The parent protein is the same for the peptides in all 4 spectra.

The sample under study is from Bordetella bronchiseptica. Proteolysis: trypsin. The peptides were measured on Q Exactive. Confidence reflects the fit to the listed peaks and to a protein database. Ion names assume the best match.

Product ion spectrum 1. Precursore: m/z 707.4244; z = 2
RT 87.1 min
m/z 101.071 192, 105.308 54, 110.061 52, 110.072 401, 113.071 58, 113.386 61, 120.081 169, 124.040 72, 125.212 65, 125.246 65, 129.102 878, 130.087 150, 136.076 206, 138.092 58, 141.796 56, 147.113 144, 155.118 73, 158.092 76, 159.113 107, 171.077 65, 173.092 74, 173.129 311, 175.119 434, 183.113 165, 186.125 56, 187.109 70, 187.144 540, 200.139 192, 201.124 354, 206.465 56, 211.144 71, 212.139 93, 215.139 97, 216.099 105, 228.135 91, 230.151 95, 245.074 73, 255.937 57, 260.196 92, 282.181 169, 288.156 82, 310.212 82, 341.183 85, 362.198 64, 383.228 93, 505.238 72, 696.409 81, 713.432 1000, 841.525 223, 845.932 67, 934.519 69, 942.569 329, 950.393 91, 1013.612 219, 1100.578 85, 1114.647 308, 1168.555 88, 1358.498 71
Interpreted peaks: y(1) at 175.12, y(6) at 713.43, y(7) at 841.53, y(8) at 942.57, y(9) at 1013.61, y(10) at 1114.65, b(2) at 201.12, y(1)-NH3 at 158.09, y(6)-NH3 at 696.41, b(2)-H2O at 183.11, b(3)-H2O at 282.18, b(4)-H2O at 383.23, a(2) at 173.13, int(SV-CO) at 159.11, int(TA) at 173.09, int(SV) at 187.11, int(PL) at 211.14, int(TK-H2O) at 212.14, int(TK) at 230.15, int(SVT) at 288.16, int(PLV) at 310.21, immonium Q at 101.07
Top hit: ISVTATKPLVTQR - very high, 99%

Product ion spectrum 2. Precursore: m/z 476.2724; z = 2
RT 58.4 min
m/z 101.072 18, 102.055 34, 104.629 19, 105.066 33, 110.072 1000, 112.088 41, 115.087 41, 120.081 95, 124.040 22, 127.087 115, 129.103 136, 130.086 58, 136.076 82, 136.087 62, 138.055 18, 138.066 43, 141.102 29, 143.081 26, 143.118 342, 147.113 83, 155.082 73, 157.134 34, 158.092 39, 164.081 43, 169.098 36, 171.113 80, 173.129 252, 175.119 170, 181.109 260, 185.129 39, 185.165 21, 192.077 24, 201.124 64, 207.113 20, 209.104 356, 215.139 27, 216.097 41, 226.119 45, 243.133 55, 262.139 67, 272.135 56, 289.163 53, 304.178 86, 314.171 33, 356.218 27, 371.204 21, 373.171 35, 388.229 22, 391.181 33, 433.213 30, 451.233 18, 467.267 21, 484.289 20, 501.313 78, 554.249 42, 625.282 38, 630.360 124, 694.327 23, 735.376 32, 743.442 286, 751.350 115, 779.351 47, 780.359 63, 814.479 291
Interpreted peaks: y(1) at 175.12, y(2) at 289.16, y(3) at 388.23, y(4) at 501.31, y(5) at 630.36, y(6) at 743.44, y(7) at 814.48, b(2) at 209.10, b(4) at 451.23, b(4) 2+ at 226.12, y(1)-NH3 at 158.09, y(2)-NH3 at 272.14, y(3)-NH3 at 371.20, y(4)-NH3 at 484.29, b(3)-H2O at 304.18, a(2) at 181.11, p-H2O 2+ at 467.27, int(AL-CO) at 157.13, int(AL) at 185.13, int(LE-CO) at 215.14, int(LE) at 243.13, int(ALE) at 314.17, int(LEL) at 356.22, immonium E at 102.06, immonium H at 110.07, immonium R-NH3 at 112.09
Top hit: HALELVNR - very high, 99%

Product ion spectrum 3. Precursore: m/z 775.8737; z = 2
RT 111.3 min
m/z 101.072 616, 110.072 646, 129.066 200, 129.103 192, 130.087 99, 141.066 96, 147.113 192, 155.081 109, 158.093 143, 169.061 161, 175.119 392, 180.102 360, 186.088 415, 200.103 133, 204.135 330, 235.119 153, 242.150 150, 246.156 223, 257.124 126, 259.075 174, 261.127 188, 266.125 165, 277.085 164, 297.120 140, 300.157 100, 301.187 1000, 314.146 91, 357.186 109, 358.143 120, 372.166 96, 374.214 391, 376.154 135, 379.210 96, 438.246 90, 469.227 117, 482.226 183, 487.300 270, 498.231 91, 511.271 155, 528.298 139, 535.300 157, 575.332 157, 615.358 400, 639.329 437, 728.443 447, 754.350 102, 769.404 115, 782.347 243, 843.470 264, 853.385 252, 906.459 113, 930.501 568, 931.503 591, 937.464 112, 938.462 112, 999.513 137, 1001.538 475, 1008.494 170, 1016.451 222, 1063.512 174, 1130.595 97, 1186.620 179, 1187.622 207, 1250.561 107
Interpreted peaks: y(1) at 147.11, y(2) at 204.14, y(3) at 301.19, y(4) at 438.25, y(5) at 535.30, y(7) at 769.40, y(8) at 906.46, b(5) at 482.23, b(7) at 782.35, b(8) at 853.39, b(9) at 1016.45, b(11) at 1250.56, y(1)-H2O at 129.10, y(1)-NH3 at 130.09, a(2) at 155.08, a(7) at 754.35, int(ALD) at 300.16, int(YHA) at 372.17, immonium Q at 101.07, immonium H at 110.07
Top hit: [Gln->pyro-Glu]-QAALDYHAYPHPGK - very high, 99%
Probably mixed in: IM[Oxidation]IHQPSGGAQGQASDIQIQAR, charge 3, m/z 774.73; its peaks: y(1) at 175.12, y(2) at 246.16, b(2) at 261.13, b(3) at 374.21, y(4) at 487.30, b(4) at 511.27, y(5) at 615.36, b(5) at 639.33, y(6) at 728.44, y(7) at 843.47, y(8) at 930.50, b(9) at 937.46, y(9) at 1001.54, b(10) at 1008.49, y(11) at 1186.62

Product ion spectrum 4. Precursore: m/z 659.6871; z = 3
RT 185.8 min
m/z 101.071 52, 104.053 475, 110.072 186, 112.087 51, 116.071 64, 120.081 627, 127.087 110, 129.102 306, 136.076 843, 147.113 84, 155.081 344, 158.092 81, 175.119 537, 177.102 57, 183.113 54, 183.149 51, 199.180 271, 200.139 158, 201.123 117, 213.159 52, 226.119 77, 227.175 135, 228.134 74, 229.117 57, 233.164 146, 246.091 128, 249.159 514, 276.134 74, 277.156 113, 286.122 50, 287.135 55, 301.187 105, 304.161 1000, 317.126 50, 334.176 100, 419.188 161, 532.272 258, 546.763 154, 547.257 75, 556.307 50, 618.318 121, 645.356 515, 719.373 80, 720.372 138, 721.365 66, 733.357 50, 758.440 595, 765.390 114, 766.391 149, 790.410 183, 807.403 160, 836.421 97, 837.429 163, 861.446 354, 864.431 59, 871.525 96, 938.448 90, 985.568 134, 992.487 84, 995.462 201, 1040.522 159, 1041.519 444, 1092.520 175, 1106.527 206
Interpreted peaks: y(1) at 175.12, y(2) at 304.16, y(3) at 419.19, y(4) at 532.27, y(5) at 645.36, y(6) at 758.44, y(7) at 871.53, y(8) at 985.57, b(5) 2+ at 228.13, b(6) at 556.31, b(7) at 719.37, b(8) at 790.41, b(9) at 861.45, b(10) at 992.49, b(11) at 1106.53, y(1)-NH3 at 158.09, y(2)-NH3 at 287.14, int(PG-CO) at 127.09, int(PG) at 155.08, int(IL-CO) at 199.18, int(LD-CO) at 201.12, int(PGA) at 226.12, int(IL) at 227.18, int(LD) at 229.12, int(MN) at 246.09, int(AMN) at 317.13, immonium M at 104.05, immonium R-NH3 at 112.09, immonium Y at 136.08
Top hit: KPGATTYAAMNILLLDER - very high, 99%
Probably mixed in: YIGFAFGSGLER, charge 2, m/z 658.83; its peaks: b(2) at 277.16, b(3) at 334.18, y(6) at 618.32, y(7) at 765.39, y(8) at 836.42, y(10) at 1040.52

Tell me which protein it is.
Phosphate acetyl/butyryl transferase (L490_0684, A0ABR4RK67).

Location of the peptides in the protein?
QAALDYHAYPHPGK (7-20), ISVTATKPLVTQR (21-33), KPGATTYAAMNILLLDER (578-595), HALELVNR (654-661).

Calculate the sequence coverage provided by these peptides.
53 of its 762 residues (7%).